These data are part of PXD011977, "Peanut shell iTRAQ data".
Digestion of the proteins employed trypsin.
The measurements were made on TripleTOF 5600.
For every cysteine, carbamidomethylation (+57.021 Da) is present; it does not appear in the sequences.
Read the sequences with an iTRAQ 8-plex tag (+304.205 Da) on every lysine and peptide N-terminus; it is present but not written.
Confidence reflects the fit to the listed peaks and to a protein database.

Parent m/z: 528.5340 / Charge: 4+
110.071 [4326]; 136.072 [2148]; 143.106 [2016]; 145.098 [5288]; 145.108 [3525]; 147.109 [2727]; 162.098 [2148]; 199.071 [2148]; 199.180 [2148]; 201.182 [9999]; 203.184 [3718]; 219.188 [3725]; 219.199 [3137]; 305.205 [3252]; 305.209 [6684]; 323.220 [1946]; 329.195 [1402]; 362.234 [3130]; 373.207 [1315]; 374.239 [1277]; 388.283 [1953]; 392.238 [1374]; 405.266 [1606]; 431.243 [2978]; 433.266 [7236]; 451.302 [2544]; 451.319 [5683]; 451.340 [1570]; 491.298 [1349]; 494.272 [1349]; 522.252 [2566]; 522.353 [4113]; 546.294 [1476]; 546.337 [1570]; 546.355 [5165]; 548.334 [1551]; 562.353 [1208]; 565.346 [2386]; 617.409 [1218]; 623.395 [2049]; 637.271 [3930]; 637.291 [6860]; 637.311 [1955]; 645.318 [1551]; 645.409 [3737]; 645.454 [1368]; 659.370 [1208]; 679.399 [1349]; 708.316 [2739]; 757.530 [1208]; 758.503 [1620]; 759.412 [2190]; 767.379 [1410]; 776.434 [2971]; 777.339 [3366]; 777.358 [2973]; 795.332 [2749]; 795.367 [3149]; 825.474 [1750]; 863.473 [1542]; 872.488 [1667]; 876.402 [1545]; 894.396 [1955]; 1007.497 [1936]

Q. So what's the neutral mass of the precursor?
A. Evaluating 4 × (m/z − 1.00728) gives 2110.107 Da.

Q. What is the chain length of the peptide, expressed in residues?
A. The peptide is 14 residues long.

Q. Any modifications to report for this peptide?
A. Modifications to report: none.

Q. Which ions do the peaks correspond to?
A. b3 637.291 | intact tag 305.209 | y1 451.319 | b5 795.367 | b1 362.234 | b5-H2O 777.358 | y4 776.434 | b4 708.316 | b2 522.252 | y2 565.346 | y4-NH3 759.412 | b6 894.396 | b7 1007.497 | y2-NH3 548.334 | b6-H2O 876.402 | y5 863.473 | a2 494.272 | y3 679.399

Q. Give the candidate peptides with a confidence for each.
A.
1) GCDASVLIQSPNNK [0.99]